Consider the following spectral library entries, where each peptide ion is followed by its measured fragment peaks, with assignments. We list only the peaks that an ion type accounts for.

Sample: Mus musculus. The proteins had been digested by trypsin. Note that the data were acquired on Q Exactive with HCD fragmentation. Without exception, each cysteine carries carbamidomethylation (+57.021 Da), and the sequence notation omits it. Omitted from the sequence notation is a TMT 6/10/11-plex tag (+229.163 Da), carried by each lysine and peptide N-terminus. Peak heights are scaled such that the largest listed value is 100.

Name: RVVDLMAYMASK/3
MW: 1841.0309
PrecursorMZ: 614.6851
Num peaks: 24
104.053 22 imm. M
112.087 6 imm. R-NH3
136.076 60 imm. Y
193.639 6 b1++
230.170 100 cleaved tag
350.221 69 b4++
376.275 80 y1+
406.763 14 b5++
463.307 57 y2+
472.284 27 b6++
507.802 30 b7++
534.345 54 y3+
589.334 7 b8++
648.355 9 y4-NH3+
665.385 25 y4+
682.409 11 b4-NH3+
699.434 23 b4+
812.518 14 b5+
828.449 8 y5+
899.486 6 y6+
915.563 7 a6+
943.559 9 b6+
986.597 13 a7+
1014.596 21 b7+
How sure: 99%